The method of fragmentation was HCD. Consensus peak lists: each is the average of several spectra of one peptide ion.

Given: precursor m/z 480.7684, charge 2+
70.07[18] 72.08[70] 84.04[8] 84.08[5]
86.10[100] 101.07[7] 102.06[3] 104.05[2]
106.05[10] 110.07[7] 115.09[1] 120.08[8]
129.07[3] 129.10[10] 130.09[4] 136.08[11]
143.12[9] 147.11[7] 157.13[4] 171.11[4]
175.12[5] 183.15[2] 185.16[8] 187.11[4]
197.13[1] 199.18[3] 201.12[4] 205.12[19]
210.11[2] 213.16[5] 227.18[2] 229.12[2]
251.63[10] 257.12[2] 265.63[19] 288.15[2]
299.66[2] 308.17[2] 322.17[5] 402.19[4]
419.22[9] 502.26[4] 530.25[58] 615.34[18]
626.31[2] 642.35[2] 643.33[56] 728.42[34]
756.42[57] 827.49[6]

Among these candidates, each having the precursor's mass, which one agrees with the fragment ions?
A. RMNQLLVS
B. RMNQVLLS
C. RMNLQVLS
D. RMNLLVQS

Answer: A

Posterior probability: 0.99
Fragment ions: 106.05 y1, 205.12 y2, 288.15 b2, 402.19 b3, 530.25 b4, 265.63 b4++, 643.33 b5, 322.17 b5++, 756.42 b6, 187.11 y2-H2O, 257.12 b4-NH3++, 626.31 b5-NH3, 502.26 a4, 615.34 a5, 728.42 a6, 185.16 internal-LV-CO, 199.18 internal-LL-CO, 213.16 internal-LV, 227.18 internal-LL, 72.08 immonium V, 84.04 immonium Q-NH3, 86.10 immonium L/I, 101.07 immonium Q, 104.05 immonium M